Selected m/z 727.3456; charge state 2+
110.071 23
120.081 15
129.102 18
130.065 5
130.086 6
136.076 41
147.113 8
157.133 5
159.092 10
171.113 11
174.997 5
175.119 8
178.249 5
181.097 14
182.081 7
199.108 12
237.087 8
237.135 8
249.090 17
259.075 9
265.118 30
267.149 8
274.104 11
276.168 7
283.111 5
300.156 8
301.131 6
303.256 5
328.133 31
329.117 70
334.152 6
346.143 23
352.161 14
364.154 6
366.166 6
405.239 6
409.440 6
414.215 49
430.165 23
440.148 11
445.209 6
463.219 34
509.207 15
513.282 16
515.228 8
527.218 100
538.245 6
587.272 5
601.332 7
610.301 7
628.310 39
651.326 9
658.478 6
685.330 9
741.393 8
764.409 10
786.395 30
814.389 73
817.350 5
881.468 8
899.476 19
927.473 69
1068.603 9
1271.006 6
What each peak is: 182.081 [y1 +Y] | 329.117 [y2 +M(+15.99)] | 430.165 [y3 +T] | 527.218 [y4 +P] | 414.215 [b3 +LYH] | 513.282 [b4 +V] | 628.310 [b5 +D] | 814.389 [b6 +W] | 927.473 [b7 +I] | 265.118 [y2-CH4SO] | 366.166 [y3-CH4SO] | 463.219 [y4-CH4SO] | 509.207 [y4-H2O] | 610.301 [b5-H2O] | 786.395 [a6] | 899.476 [a7] | 171.113 [int. PT-CO] | 181.097 [int. PT-H2O] | 199.108 [int. PT] | 237.135 [int. HV] | 249.090 [int. TM(+15.99)] | 301.131 [int. YH] | 328.133 [int. PTM(+15.99)-H2O] | 346.143 [int. PTM(+15.99)] | 352.161 [int. HVD] | 515.228 [int. YHVD] | 538.245 [int. HVDW] | 110.071 [imm. H] | 136.076 [imm. Y] | 159.092 [imm. W]
Best candidate: LYHVDWIPTM(+15.99)Y (very strong, 99%)
Modified residues: oxidation on M10
Calculated monoisotopic mass: 1452.6748 Da
Precursor error: +1.3 ppm
Bonds covered: 8 of 10
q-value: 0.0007
Residues whose order the peaks leave open: L1-H3

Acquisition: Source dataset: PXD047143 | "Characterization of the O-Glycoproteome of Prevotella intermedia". Sample origin: Prevotella intermedia ATCC 25611 = DSM 20706. Sample details: strain: ATCC 25611. The sample was digested using trypsin. Acquired on Orbitrap Fusion Lumos.